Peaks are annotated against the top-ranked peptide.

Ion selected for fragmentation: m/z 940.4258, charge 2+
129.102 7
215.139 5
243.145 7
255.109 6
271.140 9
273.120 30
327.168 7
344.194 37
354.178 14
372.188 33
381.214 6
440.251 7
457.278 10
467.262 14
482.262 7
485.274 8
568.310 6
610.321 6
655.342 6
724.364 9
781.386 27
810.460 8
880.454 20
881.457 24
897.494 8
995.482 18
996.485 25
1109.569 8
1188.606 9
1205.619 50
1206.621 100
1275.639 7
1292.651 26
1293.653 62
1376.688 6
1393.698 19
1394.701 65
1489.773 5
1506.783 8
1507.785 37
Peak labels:
| m/z | ion |
|---|---|
| 129.102 | y1-H2O+ |
| 381.214 | y3+ |
| 482.262 | y4+ |
| 610.321 | y5+ |
| 724.364 | y6+ |
| 781.386 | y7+ |
| 880.454 | y8+ |
| 995.482 | y9+ |
| 1205.619 | y11+ |
Top candidate: GGVLT[Phospho]S[Phospho]PIDVGNQTSFK 99%
PTMs: phosphorylation on T5 and phosphorylation on S6
Formula: C75H124N20O32P2
Calculated monoisotopic mass: 1878.8166 Da
Mass error: +10.9 ppm
Matched intensity: 20%
Neutral mass: 1878.837 Da

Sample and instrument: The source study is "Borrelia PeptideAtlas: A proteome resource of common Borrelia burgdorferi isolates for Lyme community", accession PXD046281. Organism(s): Borreliella burgdorferi. The sample: run type: fraction series; strain: B31-5A4; extract: total proteome, high pH reversed-phase fractionation; fraction: fraction 4.